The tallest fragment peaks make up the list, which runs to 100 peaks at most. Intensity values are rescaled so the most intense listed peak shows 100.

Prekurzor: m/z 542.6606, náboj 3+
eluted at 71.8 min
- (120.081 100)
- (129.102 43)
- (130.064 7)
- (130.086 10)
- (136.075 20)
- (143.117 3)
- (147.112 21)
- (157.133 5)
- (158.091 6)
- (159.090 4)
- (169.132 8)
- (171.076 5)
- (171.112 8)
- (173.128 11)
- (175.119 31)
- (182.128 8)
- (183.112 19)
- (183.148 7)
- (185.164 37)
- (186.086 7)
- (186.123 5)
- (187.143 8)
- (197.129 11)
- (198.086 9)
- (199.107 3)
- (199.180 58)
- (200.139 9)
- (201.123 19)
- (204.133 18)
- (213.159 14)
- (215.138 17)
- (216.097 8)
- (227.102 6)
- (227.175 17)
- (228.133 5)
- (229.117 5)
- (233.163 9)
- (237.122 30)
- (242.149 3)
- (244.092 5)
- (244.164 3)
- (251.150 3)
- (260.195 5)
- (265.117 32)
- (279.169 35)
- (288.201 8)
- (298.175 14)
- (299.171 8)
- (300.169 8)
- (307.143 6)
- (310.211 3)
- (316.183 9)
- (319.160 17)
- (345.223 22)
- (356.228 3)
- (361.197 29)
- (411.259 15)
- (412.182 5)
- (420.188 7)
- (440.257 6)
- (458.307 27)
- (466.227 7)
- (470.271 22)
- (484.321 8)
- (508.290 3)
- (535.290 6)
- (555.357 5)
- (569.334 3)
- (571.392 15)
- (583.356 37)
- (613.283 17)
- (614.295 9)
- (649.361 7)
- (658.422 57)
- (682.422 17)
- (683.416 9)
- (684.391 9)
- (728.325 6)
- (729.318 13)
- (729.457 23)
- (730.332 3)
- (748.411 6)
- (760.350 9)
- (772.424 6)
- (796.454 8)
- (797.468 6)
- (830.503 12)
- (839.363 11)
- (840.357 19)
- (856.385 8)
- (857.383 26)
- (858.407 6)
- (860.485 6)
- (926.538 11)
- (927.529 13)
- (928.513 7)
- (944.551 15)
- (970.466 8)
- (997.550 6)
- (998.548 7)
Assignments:
| m/z | ion |
|---|---|
| 658.42 | y(6) |
| 583.36 | b(7) |
| 175.12 | y(1) |
| 458.31 | y(4) |
| 729.46 | y(7) |
| 470.27 | b(6) |
| 345.22 | y(3) |
| 682.42 | b(8) |
| 944.55 | y(9) |
| 571.39 | y(5) |
| 927.53 | y(9)-NH3 |
| 830.50 | y(8) |
| 926.54 | y(9)-H2O |
| 683.42 | y(14)-H2O²⁺ |
| 300.17 | b(4) |
| 288.20 | y(2) |
| 158.09 | y(1)-NH3 |
| 440.26 | b(10)-H2O²⁺ |
| 228.13 | int. GGI |
| 555.36 | a(7) |
| 356.23 | y(7)-H2O²⁺ |
Putative peptide: GGKGGIIVNTASILGLR [almost certain]
Formula: C71H128N22O21
Calculated mass: 1624.9624 Da
Mass error: -1.5 ppm
Matched intensity: 26%
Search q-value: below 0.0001
From protein: Uncharacterized protein (A0A7M7PW38)
Protein positions: 127-143
Order not fixed by the main ion series: G1-G4, G5-I6

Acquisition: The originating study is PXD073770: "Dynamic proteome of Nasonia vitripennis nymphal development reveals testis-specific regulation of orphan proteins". Organism of origin: Nasonia vitripennis. The digestion used trypsin. Acquisition instrument: Q Exactive HF.